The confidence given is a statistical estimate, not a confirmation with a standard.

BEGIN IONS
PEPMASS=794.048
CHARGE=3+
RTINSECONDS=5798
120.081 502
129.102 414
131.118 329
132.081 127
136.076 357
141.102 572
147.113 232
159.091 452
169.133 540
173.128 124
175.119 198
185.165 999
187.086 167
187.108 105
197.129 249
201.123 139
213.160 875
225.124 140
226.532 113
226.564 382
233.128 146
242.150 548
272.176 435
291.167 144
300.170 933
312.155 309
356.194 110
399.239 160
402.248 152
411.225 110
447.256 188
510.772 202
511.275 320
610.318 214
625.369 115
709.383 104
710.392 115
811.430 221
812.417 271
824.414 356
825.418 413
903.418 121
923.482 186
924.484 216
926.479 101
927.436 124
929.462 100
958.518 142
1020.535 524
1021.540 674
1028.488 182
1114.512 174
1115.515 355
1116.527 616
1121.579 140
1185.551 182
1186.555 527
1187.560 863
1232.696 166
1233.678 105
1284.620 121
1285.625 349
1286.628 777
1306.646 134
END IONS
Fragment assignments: 120.081 [immonium F], 129.102 [y1-H2O], 136.076 [immonium Y], 147.113 [y1], 159.091 [immonium W], 225.124 [b2-NH3], 242.150 [b2], 356.194 [b3], 625.369 [y5], 958.518 [y7], 1121.579 [y8]
Top hit: LQNMTDEELNAYFWHLVEK - fairly confident, 90%
Modifications: none | Molecular formula: C108H158N26O33S | Calculated monoisotopic mass: 2379.1205 Da | Cleavages seen: 6 of 18 | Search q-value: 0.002 | Protein: D-ornithine 4,5-aminomutase S subunit (Ferpe_1993, H9UEU8) | Position in protein: 15-33 | Organism: Fervidobacterium pennivorans | Precursor neutral mass: 2379.122 Da | Cleavage: one end was not made by the enzyme | Residues the ladder does not order: L1-Q2, M4-A11, F13-W14, H15-E18

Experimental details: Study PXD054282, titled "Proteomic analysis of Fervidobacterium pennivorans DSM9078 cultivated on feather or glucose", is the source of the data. The sample is from Fervidobacterium pennivorans DSM 9078. Recorded for this sample: strain: DSM 9078; genome: CP003260. Digestion enzyme: trypsin. Measured on Orbitrap Exploris 480.